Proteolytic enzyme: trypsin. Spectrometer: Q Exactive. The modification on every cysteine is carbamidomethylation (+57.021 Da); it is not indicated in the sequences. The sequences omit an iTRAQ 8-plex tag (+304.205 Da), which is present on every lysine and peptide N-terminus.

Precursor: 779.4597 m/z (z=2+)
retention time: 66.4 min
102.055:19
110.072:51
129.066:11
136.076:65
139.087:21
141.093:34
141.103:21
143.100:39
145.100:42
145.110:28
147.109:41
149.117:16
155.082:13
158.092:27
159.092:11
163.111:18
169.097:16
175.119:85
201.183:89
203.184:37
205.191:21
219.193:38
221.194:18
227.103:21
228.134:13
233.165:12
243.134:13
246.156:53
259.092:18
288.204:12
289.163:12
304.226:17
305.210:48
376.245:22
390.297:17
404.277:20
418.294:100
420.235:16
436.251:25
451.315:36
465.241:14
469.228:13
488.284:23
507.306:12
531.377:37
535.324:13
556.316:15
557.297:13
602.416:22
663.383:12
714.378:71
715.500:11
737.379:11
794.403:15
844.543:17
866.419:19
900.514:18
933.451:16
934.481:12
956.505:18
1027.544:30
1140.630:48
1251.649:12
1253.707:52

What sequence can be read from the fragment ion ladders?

For precursor m/z 779.4597 and charge 2+: neutral mass 1556.905 Da.

y ladder, read from the C-terminal end, beginning with water plus a proton (19.018):
y1 175.119: +156.101 = R
y2 246.156: +71.037 = A
y4 488.284: +242.128 = possibly E + L/I
y6 714.378: +226.094 = possibly E + P
y8 956.505: +242.127 = possibly E + L/I
y9 1027.544: +71.039 = A
y10 1140.630: +113.086 = L/I
Taking the last y ion from MH+ leaves 417.28 = L/I with the terminal +304.21

b series from the N-terminal end, starting value H+ (1.007):
b1 418.294: +417.287 = L/I with the terminal +304.21
b2 531.377: +113.083 = L/I
b3 602.416: +71.039 = A
b4 715.500: +113.084 = L/I
b5 844.543: +129.043 = E

So far the sequence reads LLALE[226.094 Da][242.128 Da]AR, with masses in place of the unread parts. L is written for L/I.

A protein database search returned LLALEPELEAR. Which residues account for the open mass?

The gap of 226.094 is PE, calculated 226.095.
The gap of 242.128 is LE, calculated 242.127.
Whole peptide: calculated 1556.908 Da, measured 1556.905.

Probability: 99%
Peak identities:
102.055 E immonium
158.092 y1-NH3
175.119 y1
246.156 y2
305.210 intact tag
390.297 a1
418.294 b1
469.228 LEPE internal
488.284 y4
531.377 b2
602.416 b3
714.378 y6
715.500 b4
844.543 b5
956.505 y8
1027.544 y9
1140.630 y10